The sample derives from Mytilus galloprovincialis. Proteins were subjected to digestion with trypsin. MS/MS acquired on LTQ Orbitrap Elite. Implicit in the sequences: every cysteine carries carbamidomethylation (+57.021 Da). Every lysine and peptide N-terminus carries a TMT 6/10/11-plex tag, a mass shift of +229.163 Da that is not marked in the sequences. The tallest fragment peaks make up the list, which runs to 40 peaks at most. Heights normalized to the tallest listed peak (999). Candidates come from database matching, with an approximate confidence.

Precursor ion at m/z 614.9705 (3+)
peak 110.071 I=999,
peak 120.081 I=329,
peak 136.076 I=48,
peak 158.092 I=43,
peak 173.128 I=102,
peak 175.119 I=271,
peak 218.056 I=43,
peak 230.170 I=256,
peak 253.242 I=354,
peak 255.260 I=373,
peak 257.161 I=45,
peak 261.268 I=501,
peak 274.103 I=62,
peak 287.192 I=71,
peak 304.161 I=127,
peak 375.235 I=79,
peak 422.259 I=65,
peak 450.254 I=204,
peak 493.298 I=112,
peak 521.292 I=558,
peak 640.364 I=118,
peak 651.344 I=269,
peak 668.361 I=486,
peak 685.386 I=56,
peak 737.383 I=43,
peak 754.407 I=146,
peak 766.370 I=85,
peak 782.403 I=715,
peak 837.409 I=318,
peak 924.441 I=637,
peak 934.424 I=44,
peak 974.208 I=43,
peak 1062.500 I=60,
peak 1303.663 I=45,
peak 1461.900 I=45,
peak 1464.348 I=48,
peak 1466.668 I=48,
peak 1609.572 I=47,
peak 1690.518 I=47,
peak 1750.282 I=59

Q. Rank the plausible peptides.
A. GYAFNHSADFETVR (99%)

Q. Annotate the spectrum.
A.
y1 175.119
y3 375.235
y5 651.344
y6 766.370
y7 837.409
y8 924.441
b1 287.192
b2 450.254
b3 521.292
b4 668.361
b5 782.403
y1-NH3 158.092
y2-NH3 257.161
a2 422.259
a3 493.298
a4 640.364
a5 754.407
SAD internal 274.103
Imm-H 110.071
Imm-F 120.081
Imm-Y 136.076
intact tag 230.170

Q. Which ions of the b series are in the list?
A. b1, b2, b3, b4 and b5.